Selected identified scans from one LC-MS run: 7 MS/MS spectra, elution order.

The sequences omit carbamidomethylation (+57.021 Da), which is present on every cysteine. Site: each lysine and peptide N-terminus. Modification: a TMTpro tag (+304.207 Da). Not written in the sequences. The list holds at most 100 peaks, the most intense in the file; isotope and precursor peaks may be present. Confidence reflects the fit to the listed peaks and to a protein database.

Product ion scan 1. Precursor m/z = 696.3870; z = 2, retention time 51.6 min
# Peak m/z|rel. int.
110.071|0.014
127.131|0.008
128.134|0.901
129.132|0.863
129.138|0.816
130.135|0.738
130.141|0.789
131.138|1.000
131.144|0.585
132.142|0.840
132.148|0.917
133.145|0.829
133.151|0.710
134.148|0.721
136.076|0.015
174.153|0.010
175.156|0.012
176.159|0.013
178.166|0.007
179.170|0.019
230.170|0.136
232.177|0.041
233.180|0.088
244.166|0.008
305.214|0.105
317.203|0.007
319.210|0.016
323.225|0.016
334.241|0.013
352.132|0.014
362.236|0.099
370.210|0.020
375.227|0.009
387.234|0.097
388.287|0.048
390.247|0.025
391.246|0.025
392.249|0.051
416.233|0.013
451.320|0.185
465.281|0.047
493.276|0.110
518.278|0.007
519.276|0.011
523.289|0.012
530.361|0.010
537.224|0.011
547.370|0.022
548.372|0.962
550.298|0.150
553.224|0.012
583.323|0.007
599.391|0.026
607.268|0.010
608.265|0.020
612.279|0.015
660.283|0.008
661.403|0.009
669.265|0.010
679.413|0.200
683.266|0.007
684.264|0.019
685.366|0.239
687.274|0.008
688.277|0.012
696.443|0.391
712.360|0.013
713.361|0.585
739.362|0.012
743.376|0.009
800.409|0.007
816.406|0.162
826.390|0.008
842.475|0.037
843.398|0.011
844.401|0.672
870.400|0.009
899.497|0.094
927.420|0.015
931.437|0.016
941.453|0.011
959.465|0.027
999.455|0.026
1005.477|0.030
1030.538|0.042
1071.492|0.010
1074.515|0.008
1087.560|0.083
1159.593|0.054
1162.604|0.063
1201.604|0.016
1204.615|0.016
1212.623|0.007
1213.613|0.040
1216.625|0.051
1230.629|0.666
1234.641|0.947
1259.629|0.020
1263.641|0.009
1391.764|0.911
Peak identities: 451.320 [y1 +K]; 548.372 [y2 +P]; 679.413 [y3 +M]; 842.475 [y4 +Y]; 899.497 [y5 +G]; 1030.538 [y6 +M]; 362.236 [b1 +G]; 493.276 [b2 +M]; 550.298 [b3 +G]; 713.361 [b4 +Y]; 844.401 [b5 +M]; 941.453 [b6 +P]; 530.361 [y2-H2O]; 661.403 [y3-H2O]; 826.390 [b5-H2O]; 334.241 [a1]; 465.281 [a2]; 685.366 [a4]; 816.406 [a5]; 1391.764 [prec]; 352.132 [MGY internal]; 136.076 [imm Y]; 305.214 [tag ion]; 127.131 [reporter ion]; 128.134 [reporter ion]; 129.132 [reporter ion]; 129.138 [reporter ion]; 130.135 [reporter ion]; 130.141 [reporter ion]; 131.138 [reporter ion]; 131.144 [reporter ion]; 132.142 [reporter ion]; 132.148 [reporter ion]; 133.145 [reporter ion]; 133.151 [reporter ion]; 134.148 [reporter ion]
Possible peptides:
- GMGYMPK - very high
Calculated monoisotopic mass: 1390.7598 Da | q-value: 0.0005 | Residues whose order the peaks leave open: none

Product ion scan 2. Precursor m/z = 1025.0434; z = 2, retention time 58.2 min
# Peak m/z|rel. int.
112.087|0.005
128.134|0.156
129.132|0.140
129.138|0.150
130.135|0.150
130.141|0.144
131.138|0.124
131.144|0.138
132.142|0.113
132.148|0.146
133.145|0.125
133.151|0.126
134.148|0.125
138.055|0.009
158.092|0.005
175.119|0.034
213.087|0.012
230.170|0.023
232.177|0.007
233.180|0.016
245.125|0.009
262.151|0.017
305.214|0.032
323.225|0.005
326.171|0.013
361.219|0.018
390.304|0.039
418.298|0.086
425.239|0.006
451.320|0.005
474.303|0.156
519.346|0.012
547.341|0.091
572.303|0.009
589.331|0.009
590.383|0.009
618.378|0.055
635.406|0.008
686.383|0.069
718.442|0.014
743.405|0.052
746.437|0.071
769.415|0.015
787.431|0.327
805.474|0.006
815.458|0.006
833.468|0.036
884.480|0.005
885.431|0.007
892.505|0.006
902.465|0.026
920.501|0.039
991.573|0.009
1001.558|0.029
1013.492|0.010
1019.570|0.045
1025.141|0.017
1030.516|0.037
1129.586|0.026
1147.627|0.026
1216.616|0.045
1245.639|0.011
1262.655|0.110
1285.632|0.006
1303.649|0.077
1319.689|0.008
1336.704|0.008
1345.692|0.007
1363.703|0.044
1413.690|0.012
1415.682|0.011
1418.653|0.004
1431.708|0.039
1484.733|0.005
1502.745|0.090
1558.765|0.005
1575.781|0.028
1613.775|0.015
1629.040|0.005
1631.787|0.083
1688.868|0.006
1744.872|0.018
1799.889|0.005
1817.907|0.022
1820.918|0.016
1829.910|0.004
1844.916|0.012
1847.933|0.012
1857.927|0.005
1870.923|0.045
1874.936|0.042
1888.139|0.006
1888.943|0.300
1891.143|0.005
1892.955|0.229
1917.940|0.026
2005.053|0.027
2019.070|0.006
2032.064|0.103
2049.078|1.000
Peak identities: 175.119 [y1 +R]; 262.151 [y2 +S]; 361.219 [y3 +V]; 474.303 [y4 +I]; 589.331 [y5 +D]; 686.383 [y6 +P]; 787.431 [y7 +T]; 902.465 [y8 +D]; 1030.516 [y9 +Q]; 1129.586 [y10 +V]; 1216.616 [y11 +S]; 1303.649 [y12 +S]; 1431.708 [y13 +Q]; 1502.745 [y14 +A]; 1631.787 [y15 +E]; 418.298 [b1 +L]; 547.341 [b2 +E]; 618.378 [b3 +A]; 746.437 [b4 +Q]; 833.468 [b5 +S]; 920.501 [b6 +S]; 1019.570 [b7 +V]; 1147.627 [b8 +Q]; 1262.655 [b9 +D]; 1363.703 [b10 +T]; 1575.781 [b12 +PD]; 1688.868 [b13 +I]; 158.092 [y1-NH3]; 245.125 [y2-NH3]; 572.303 [y5-NH3]; 769.415 [y7-H2O]; 885.431 [y8-NH3]; 1013.492 [y9-NH3]; 1285.632 [y12-H2O]; 1413.690 [y13-H2O]; 1484.733 [y14-H2O]; 1613.775 [y15-H2O]; 815.458 [b5-H2O]; 1001.558 [b7-H2O]; 1245.639 [b9-NH3]; 1345.692 [b10-H2O]; 1558.765 [b12-NH3]; 1857.927 [b15-NH3]; 390.304 [a1]; 519.346 [a2]; 590.383 [a3]; 718.442 [a4]; 805.474 [a5]; 892.505 [a6]; 991.573 [a7]; 2049.078 [prec]; 213.087 [PD internal]; 326.171 [PDI internal]; 425.239 [PDIV internal]; 112.087 [imm R-NH3]; 305.214 [tag ion]; 128.134 [reporter ion]; 129.132 [reporter ion]; 129.138 [reporter ion]; 130.135 [reporter ion]; 130.141 [reporter ion]; 131.138 [reporter ion]; 131.144 [reporter ion]; 132.142 [reporter ion]; 132.148 [reporter ion]; 133.145 [reporter ion]; 133.151 [reporter ion]; 134.148 [reporter ion]
Possible peptides:
- LEAQSSVQDTPDIVSR - very high
Calculated monoisotopic mass: 2048.0711 Da | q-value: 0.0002 | Residues whose order the peaks leave open: none

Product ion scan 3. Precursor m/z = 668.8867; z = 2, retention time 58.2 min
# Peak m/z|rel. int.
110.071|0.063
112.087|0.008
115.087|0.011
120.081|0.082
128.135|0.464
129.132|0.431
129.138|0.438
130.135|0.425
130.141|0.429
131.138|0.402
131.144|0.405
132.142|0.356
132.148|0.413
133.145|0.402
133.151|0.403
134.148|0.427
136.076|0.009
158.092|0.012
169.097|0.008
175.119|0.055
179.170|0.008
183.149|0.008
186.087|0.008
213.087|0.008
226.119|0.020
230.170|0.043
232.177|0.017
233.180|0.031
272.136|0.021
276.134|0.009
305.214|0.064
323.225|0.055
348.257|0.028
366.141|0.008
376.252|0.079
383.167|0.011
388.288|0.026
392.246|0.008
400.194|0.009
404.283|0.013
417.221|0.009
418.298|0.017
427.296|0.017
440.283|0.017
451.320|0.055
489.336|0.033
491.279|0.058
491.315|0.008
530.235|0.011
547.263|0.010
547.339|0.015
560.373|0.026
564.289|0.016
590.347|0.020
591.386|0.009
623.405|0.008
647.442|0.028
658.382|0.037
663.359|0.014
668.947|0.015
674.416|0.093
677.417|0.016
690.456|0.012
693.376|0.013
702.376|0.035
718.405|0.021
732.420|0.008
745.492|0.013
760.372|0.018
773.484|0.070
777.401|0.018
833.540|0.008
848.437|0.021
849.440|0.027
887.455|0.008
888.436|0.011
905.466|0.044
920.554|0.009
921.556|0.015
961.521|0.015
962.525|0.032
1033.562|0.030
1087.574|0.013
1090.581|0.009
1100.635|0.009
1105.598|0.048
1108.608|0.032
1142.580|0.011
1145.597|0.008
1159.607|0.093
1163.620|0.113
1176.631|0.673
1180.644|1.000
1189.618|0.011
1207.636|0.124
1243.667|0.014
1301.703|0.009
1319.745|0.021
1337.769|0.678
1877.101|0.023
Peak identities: 175.119 [y1 +R]; 417.221 [y3 +QN]; 564.289 [y4 +F]; 663.359 [y5 +V]; 777.401 [y6 +N]; 848.437 [y7 +A]; 961.521 [y8 +I]; 376.252 [b1 +A]; 489.336 [b2 +I]; 560.373 [b3 +A]; 674.416 [b4 +N]; 773.484 [b5 +V]; 920.554 [b6 +F]; 158.092 [y1-NH3]; 272.136 [y2-NH3]; 400.194 [y3-NH3]; 547.263 [y4-NH3]; 760.372 [y6-NH3]; 348.257 [a1]; 745.492 [a5]; 112.087 [imm R-NH3]; 120.081 [imm F]; 305.214 [tag ion]; 128.135 [reporter ion]; 129.132 [reporter ion]; 129.138 [reporter ion]; 130.135 [reporter ion]; 130.141 [reporter ion]; 131.138 [reporter ion]; 131.144 [reporter ion]; 132.142 [reporter ion]; 132.148 [reporter ion]; 133.145 [reporter ion]; 133.151 [reporter ion]; 134.148 [reporter ion]
Possible peptides:
- AIANVFQNR - high
Calculated monoisotopic mass: 1335.7584 Da | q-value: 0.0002 | Residues whose order the peaks leave open: Q7-N8

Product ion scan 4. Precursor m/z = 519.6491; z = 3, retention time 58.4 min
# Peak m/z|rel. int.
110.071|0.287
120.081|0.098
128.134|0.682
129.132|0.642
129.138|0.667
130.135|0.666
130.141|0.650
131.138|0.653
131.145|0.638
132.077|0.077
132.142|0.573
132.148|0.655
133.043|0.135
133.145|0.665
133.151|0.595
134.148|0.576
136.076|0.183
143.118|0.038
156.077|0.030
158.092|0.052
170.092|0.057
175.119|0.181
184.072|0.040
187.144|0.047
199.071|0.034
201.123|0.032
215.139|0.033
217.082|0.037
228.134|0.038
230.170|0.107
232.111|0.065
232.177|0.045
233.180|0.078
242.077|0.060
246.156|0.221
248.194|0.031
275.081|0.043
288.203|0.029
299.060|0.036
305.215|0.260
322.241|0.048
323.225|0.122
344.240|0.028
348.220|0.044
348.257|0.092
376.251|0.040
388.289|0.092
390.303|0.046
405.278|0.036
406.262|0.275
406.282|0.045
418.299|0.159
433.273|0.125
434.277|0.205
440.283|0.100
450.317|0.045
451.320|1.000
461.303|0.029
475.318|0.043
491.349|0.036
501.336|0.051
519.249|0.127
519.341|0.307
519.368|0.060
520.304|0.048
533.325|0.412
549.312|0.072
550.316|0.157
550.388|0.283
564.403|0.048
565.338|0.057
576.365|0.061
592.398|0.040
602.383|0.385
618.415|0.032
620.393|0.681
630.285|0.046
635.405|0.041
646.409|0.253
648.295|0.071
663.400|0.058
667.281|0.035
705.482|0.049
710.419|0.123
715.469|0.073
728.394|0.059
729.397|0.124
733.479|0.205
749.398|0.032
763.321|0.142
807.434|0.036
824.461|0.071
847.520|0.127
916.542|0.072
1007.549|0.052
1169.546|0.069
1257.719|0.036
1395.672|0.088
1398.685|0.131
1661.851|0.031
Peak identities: 451.320 [y1 +K]; 550.388 [y2 +V]; 710.419 [y3 +C]; 824.461 [y4 +N]; 406.262 [b1 +T]; 620.393 [b3 +IT]; 733.479 [b4 +I]; 847.520 [b5 +N]; 1007.549 [b6 +C]; 807.434 [y4-NH3]; 501.336 [b2-H2O]; 602.383 [b3-H2O]; 715.469 [b4-H2O]; 491.349 [a2]; 592.398 [a3]; 705.482 [a4]; 133.043 [imm C(cam)]; 305.215 [tag ion]; 128.134 [reporter ion]; 129.132 [reporter ion]; 129.138 [reporter ion]; 130.135 [reporter ion]; 130.141 [reporter ion]; 131.138 [reporter ion]; 131.145 [reporter ion]; 132.142 [reporter ion]; 132.148 [reporter ion]; 133.145 [reporter ion]; 133.151 [reporter ion]; 134.148 [reporter ion]
Possible peptides:
- TITINCVK - very high
Calculated monoisotopic mass: 1555.9253 Da | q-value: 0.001 | Taxon: Rattus norvegicus | Residues whose order the peaks leave open: I2-T3

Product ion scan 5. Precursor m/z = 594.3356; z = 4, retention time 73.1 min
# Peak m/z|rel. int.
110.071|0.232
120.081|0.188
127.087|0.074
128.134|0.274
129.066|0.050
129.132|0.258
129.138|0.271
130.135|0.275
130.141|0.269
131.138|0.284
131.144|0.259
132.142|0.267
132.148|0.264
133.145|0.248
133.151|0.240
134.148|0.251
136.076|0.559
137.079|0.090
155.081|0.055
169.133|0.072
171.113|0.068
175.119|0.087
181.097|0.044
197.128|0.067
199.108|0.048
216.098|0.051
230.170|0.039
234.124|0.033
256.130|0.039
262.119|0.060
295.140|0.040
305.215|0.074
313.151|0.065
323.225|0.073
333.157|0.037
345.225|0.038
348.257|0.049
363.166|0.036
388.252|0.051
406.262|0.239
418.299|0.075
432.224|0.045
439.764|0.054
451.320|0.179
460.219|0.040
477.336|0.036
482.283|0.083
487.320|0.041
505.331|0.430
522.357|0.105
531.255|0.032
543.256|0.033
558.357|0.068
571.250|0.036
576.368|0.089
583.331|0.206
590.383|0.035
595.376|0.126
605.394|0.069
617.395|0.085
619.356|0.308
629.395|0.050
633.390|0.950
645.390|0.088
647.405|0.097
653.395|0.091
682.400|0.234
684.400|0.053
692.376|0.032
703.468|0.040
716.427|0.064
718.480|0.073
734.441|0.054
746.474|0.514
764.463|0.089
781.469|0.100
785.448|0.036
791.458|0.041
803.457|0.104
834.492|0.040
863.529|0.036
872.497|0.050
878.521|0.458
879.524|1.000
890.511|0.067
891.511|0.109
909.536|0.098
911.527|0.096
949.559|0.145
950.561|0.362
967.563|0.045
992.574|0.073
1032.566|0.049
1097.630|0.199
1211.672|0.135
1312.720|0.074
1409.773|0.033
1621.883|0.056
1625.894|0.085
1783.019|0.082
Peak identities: 175.119 [y1 +R]; 345.225 [y3 +VA]; 482.283 [y4 +H]; 583.331 [y5 +T]; 682.400 [y6 +V]; 781.469 [y7 +V]; 878.521 [y8 +P]; 439.764 [y8²⁺]; 949.559 [y9 +A]; 406.262 [b1 +T]; 505.331 [b2 +V]; 633.390 [b3 +Q]; 746.474 [b4 +L]; 909.536 [b5 +Y]; 487.320 [b2-H2O]; 477.336 [a2]; 605.394 [a3]; 718.480 [a4]; 127.087 [GP-CO internal]; 155.081 [GP internal]; 169.133 [PV-CO internal]; 171.113 [VA internal]; 181.097 [PT-H2O internal]; 197.128 [PV internal]; 199.108 [PT internal]; 216.098 [TN internal]; 234.124 [NF-CO internal]; 256.130 [GPT internal]; 262.119 [NF internal]; 295.140 [PTN-H2O internal]; 313.151 [PTN internal]; 333.157 [NFA internal]; 363.166 [TNF internal]; 460.219 [PTNF internal]; 531.255 [PTNFA internal]; 110.071 [imm H]; 120.081 [imm F]; 136.076 [imm Y]; 305.215 [tag ion]; 128.134 [reporter ion]; 129.132 [reporter ion]; 129.138 [reporter ion]; 130.135 [reporter ion]; 130.141 [reporter ion]; 131.138 [reporter ion]; 131.144 [reporter ion]; 132.142 [reporter ion]; 132.148 [reporter ion]; 133.145 [reporter ion]; 133.151 [reporter ion]; 134.148 [reporter ion]; 137.079 [imm Y M+1]
Possible peptides:
- TVQLYGPTNFAPVVTHVAR - very high
Calculated monoisotopic mass: 2373.3130 Da | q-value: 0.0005 | Taxon: Rattus norvegicus | Residues whose order the peaks leave open: G6-F10, V17-A18

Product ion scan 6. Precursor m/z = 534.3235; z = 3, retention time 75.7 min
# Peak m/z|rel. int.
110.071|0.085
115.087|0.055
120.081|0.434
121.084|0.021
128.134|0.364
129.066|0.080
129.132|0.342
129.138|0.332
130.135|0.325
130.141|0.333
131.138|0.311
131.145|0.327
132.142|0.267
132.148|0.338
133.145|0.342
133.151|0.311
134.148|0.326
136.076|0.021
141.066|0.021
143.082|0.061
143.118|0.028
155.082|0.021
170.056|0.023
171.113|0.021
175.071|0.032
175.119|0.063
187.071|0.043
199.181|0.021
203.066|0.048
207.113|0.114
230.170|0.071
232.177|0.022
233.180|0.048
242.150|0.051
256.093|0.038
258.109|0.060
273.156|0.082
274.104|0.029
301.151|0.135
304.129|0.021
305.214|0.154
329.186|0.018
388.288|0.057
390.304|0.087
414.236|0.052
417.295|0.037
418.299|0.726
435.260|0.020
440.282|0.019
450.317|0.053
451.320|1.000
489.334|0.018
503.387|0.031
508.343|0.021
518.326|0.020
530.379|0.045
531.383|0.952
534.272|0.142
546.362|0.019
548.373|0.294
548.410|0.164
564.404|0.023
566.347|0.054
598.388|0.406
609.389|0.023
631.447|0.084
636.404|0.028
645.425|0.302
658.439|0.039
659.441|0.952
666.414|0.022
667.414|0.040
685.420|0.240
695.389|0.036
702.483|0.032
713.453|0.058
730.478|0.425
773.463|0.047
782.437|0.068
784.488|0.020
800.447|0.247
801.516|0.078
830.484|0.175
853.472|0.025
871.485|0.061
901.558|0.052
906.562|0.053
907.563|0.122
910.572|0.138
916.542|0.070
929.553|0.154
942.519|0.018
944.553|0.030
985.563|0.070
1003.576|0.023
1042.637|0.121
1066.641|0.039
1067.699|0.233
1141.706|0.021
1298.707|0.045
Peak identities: 451.320 [y1 +K]; 598.388 [y2 +F]; 685.420 [y3 +S]; 800.447 [y4 +D]; 871.485 [y5 +A]; 942.519 [y6 +A]; 418.299 [b1 +L]; 531.383 [b2 +L]; 659.441 [b3 +Q]; 730.478 [b4 +A]; 801.516 [b5 +A]; 916.542 [b6 +D]; 1003.576 [b7 +S]; 667.414 [y3-H2O]; 782.437 [y4-H2O]; 853.472 [y5-H2O]; 713.453 [b4-NH3]; 784.488 [b5-NH3]; 985.563 [b7-H2O]; 390.304 [a1]; 503.387 [a2]; 631.447 [a3]; 702.483 [a4]; 115.087 [AA-CO internal]; 143.082 [AA internal]; 175.071 [DS-CO internal]; 187.071 [AD internal]; 203.066 [DS internal]; 242.150 [LQ internal]; 256.093 [ADS-H2O internal]; 258.109 [AAD internal]; 274.104 [ADS internal]; 120.081 [imm F]; 305.214 [tag ion]; 128.134 [reporter ion]; 129.132 [reporter ion]; 129.138 [reporter ion]; 130.135 [reporter ion]; 130.141 [reporter ion]; 131.138 [reporter ion]; 131.145 [reporter ion]; 132.142 [reporter ion]; 132.148 [reporter ion]; 133.145 [reporter ion]; 133.151 [reporter ion]; 134.148 [reporter ion]; 121.084 [imm F M+1]
Possible peptides:
- LLQAADSFK - very high
Calculated monoisotopic mass: 1599.9481 Da | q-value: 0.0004 | Taxon: Rattus norvegicus | Residues whose order the peaks leave open: none

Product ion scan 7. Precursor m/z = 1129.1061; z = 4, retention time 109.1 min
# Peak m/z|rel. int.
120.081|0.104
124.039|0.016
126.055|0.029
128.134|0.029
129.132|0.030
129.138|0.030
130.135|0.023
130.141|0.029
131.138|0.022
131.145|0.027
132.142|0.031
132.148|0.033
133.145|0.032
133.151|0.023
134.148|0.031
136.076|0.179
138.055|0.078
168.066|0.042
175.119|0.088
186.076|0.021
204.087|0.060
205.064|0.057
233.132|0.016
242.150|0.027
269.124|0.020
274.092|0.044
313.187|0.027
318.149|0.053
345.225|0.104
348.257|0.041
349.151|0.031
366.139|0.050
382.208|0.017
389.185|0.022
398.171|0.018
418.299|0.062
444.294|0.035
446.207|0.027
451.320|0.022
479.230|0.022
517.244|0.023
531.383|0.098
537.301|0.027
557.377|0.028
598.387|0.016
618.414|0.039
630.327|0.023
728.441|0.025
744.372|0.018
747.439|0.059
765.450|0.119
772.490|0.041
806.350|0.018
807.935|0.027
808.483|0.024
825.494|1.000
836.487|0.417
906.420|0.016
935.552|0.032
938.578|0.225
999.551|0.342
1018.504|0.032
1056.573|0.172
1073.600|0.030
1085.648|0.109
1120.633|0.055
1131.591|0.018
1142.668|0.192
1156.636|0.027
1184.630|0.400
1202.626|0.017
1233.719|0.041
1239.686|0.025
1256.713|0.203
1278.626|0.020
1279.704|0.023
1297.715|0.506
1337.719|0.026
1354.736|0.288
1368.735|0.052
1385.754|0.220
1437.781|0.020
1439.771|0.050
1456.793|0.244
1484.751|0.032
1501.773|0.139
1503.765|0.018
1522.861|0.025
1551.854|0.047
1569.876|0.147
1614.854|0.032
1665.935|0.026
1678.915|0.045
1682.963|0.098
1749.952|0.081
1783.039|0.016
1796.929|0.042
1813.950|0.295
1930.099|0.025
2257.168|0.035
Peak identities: 175.119 [y1 +R]; 345.225 [y3 +GI]; 444.294 [y4 +V]; 557.377 [y5 +L]; 728.441 [y7 +GN]; 825.494 [y8 +P]; 938.578 [y9 +L]; 1085.648 [y10 +F]; 1142.668 [y11 +G]; 1256.713 [y12 +N]; 1385.754 [y13 +E]; 1456.793 [y14 +A]; 1569.876 [y15 +L]; 1682.963 [y16 +I]; 418.299 [b1 +L]; 531.383 [b2 +I]; 618.414 [b3 +S]; 765.450 [b4 +M(ox)]; 836.487 [b5 +A]; 999.551 [b6 +Y]; 1056.573 [b7 +G]; 1184.630 [b8 +Q]; 1297.715 [b9 +I]; 1354.736 [b10 +G]; 1501.773 [b11 +M(ox)]; 1614.854 [b12 +I]; 1813.950 [b14 +QA]; 1239.686 [y12-NH3]; 1368.735 [y13-NH3]; 1439.771 [y14-NH3]; 1551.854 [y15-H2O]; 1665.935 [y16-NH3]; 747.439 [b4-H2O]; 772.490 [b5-CH4SO]; 935.552 [b6-CH4SO]; 1120.633 [b8-CH4SO]; 1233.719 [b9-CH4SO]; 1279.704 [b9-H2O]; 1337.719 [b10-NH3]; 1437.781 [b11-CH4SO]; 1484.751 [b11-NH3]; 1678.915 [b13-CH4SO]; 1749.952 [b14-CH4SO]; 1796.929 [b14-NH3]; 1156.636 [a8]; 205.064 [GM(ox) internal]; 242.150 [QI internal]; 269.124 [PGN internal]; 313.187 [IQA internal]; 318.149 [IGM(ox) internal]; 349.151 [YGQ internal]; 382.208 [LPGN internal]; 389.185 [M(ox)IQ internal]; 398.171 [FSY internal]; 446.207 [QIGM(ox) internal]; 120.081 [imm F]; 136.076 [imm Y]; 128.134 [reporter ion]; 129.132 [reporter ion]; 129.138 [reporter ion]; 130.135 [reporter ion]; 130.141 [reporter ion]; 131.138 [reporter ion]; 131.145 [reporter ion]; 132.142 [reporter ion]; 132.148 [reporter ion]; 133.145 [reporter ion]; 133.151 [reporter ion]; 134.148 [reporter ion]
Possible peptides:
- LISM(ox)AYGQIGM(ox)IQALGGFFSYFVILAENGFLPGNLVGIR - very high
Calculated monoisotopic mass: 4512.3914 Da | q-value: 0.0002 | Taxon: Rattus norvegicus | Residues whose order the peaks leave open: Q13-A14, L15-V23, G33-N34, G37-I38

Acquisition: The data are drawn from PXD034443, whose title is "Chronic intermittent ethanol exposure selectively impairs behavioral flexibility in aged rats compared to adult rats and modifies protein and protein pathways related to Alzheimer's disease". The sample is from Rattus norvegicus. Sample details: material: hippocampus; time: aged (70 weeks old at start); tmt mix: ethanol gavage and water gavage rats; fraction: 14. Enzyme used for proteolysis: trypsin. Data were collected on Q Exactive HF.